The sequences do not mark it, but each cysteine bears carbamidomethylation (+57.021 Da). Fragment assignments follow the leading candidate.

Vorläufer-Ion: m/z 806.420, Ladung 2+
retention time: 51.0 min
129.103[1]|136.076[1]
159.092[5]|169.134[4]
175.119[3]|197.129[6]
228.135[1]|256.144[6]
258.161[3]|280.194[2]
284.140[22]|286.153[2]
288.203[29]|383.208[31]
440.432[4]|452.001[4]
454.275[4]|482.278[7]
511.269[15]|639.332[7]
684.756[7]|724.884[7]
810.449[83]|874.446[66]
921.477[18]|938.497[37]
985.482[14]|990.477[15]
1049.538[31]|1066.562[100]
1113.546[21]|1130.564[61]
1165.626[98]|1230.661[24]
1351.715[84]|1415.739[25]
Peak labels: 159.09 -> immonium W | 169.13 -> a_2 | 175.12 -> y_1 | 197.13 -> b_2 | 288.20 -> y_2 | 383.21 -> b_3 | 482.28 -> b_4 | 511.27 -> internal PWVQ | 810.45 -> y_7-CH4SO | 874.45 -> y_7 | 985.48 -> y_8-NH3 | 1066.56 -> y_9-CH4SO | 1113.55 -> y_9-NH3 | 1130.56 -> y_9 | 1165.63 -> y_10-CH4SO | 1351.72 -> y_11-CH4SO
Call: VPWVQQPNIM[Oxidation]DIR, 0.99
Calculated monoisotopic mass: 1610.8239 Da
Explained intensity: 74%
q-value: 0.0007
Organism: Chlamydomonas reinhardtii
Order taken from the database: V1-P2, P7-D11

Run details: The biological source of the sample is Chlamydomonas reinhardtii. Sample conditions: material: cells, membrane-enriched pellet; treatment: UV-B; time: 16 h; medium: High Salt Medium. Proteolysis was carried out with trypsin. Measured on Q Exactive HF.